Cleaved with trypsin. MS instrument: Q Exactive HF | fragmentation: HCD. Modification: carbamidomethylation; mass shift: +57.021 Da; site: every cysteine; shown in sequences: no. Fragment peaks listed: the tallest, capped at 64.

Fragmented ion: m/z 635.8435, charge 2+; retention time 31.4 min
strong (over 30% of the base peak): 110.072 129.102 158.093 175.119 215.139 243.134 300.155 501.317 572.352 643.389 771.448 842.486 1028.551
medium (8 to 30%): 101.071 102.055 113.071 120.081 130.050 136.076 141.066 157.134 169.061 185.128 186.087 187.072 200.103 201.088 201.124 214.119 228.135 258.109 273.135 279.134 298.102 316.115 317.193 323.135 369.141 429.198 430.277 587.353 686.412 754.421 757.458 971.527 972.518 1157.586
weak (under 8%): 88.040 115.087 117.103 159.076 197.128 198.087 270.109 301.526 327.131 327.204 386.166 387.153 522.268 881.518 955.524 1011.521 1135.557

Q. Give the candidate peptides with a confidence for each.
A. IEGEAQAAAIAAR (prob. 99%)

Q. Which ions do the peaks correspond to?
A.
- 101.07: Imm-Q
- 102.06: Imm-E
- 157.13: internal-AI-CO
- 158.09: y(1)-NH3
- 159.08: internal-EG-CO
- 169.06: internal-EG-H2O
- 175.12: y(1)
- 185.13: internal-AI
- 187.07: internal-EG
- 200.10: internal-AQ
- 201.09: internal-EA
- 214.12: internal-AAA
- 215.14: a(2)
- 243.13: b(2)
- 258.11: internal-GEA
- 298.10: internal-EGE-H2O
- 300.16: b(3)
- 316.12: internal-EGE
- 317.19: y(3)
- 327.20: internal-AAAI
- 386.17: internal-GEAQ
- 387.15: internal-EGEA
- 429.20: b(4)
- 430.28: y(4)
- 501.32: y(5)
- 572.35: y(6)
- 643.39: y(7)
- 754.42: y(8)-NH3
- 771.45: y(8)
- 842.49: y(9)
- 971.53: y(10)
- 1011.52: y(11)-NH3
- 1028.55: y(11)
- 1157.59: y(12)

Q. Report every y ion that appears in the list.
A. y1, y3, y4, y5, y6, y7, y8, y9, y10, y11 and y12.

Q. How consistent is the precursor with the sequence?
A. Error in ppm: +3.7 (calculated m/z 635.8411).